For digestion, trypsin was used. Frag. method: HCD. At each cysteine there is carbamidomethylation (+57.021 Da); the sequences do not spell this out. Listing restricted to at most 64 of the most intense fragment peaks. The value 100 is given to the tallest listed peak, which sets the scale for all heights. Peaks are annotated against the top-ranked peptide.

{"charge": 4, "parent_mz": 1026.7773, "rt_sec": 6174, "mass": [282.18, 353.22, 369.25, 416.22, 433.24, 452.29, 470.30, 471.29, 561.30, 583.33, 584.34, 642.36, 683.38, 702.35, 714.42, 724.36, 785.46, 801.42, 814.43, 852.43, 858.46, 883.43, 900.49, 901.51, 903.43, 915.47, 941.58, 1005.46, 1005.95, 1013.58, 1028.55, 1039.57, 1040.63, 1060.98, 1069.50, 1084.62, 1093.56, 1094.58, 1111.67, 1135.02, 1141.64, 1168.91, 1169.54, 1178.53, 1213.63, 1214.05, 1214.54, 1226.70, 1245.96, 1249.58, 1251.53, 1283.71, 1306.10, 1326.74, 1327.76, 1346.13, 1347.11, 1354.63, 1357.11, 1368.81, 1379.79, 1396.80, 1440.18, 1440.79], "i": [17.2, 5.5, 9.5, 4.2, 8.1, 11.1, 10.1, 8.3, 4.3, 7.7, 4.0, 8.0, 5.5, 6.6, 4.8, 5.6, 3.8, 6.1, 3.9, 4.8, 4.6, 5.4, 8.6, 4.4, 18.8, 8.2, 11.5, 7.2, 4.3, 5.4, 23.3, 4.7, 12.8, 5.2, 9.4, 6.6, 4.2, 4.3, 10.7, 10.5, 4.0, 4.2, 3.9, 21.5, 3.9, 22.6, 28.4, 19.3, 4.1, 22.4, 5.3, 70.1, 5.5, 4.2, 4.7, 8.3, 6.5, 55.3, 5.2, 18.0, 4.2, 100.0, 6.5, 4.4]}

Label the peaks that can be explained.
1396.80 b13, 1283.71 b12, 1354.63 y24++, 1214.05 y21++, 1249.58 y22++, 1178.53 y20++, 1226.70 b11, 903.43 y24+++, 1368.81 a13, 282.18 internal-PLA, 1040.63 b9, 452.29 b4-H2O, 1111.67 b10, 1135.02 y19++, 470.30 b4, 369.25 b3, 1069.50 y18++, 1346.13 y24-NH3++, 471.29 b8++, 433.24 y4, 642.36 b12++, 583.33 b5-H2O, 1005.46 y17++, 702.35 y12-H2O++, 724.36 y6, 1306.10 y23++, 353.22 internal-PLAA, 883.43 y15++, 1060.98 y18-NH3++, 852.43 y7, 714.42 b6, 1039.57 b20-NH3++, 561.30 y5, 1093.56 y9, 1379.79 b13-NH3, 785.46 b7

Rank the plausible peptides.
1) [Carbamyl]-VLLTMIARVADGLPLAASMQEDEQSGRDLQQYQSQAK [fairly high, 90%]